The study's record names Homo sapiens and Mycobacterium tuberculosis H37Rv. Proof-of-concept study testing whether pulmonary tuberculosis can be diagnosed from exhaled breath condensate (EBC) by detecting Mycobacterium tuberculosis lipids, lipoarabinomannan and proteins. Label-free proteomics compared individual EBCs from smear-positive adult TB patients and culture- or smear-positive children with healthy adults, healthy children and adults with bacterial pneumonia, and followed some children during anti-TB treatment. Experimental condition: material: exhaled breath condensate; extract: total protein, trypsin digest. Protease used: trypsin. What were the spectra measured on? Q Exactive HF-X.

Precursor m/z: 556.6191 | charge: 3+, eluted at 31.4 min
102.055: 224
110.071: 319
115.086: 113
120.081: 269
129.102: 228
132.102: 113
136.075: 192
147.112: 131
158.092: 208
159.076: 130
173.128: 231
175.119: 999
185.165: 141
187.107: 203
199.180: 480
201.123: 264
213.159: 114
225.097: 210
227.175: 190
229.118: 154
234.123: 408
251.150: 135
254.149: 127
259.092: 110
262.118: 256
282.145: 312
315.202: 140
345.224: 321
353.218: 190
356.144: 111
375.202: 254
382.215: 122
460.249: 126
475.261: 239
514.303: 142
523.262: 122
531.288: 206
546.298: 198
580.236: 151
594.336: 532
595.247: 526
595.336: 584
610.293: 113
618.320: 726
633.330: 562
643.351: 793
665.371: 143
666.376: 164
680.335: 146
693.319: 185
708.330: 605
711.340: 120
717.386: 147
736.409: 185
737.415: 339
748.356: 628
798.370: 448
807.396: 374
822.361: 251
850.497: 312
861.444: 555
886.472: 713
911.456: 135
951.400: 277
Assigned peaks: [(175.119, "y1 +R"), (475.261, "y4 +NVS"), (546.298, "y5 +A"), (633.330, "y6 +S"), (748.356, "y7 +D"), (861.444, "y8 +L"), (251.150, "b2 +LH"), (595.247, "b5 +DND"), (708.330, "b6 +I"), (807.396, "b7 +V"), (158.092, "y1-NH3"), (680.335, "a6"), (110.071, "imm H")]
Putative peptide: LHDNDIVLDSANVSR
Match confidence: very strong
PTMs: none
Calculated mass: 1666.8275 Da
Intensity explained: 30%
Cleavages seen: 9 of 14
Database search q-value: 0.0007
Source protein: Transcriptional regulatory protein EmbR (embR, P9WGJ9)
Residues: 313-327
Taxon: Mycobacterium tuberculosis
Observed mass: 1666.835 Da
Order not fixed by the main ion series: L1-H2, D3-D5, N12-S14
Probable co-eluting peptide: ISISTSGGSFR, 2+, precursor 556.29. Ions: b2 201.123, y5 523.262, y6 610.293, y7 711.340, y8 798.370, y9 911.456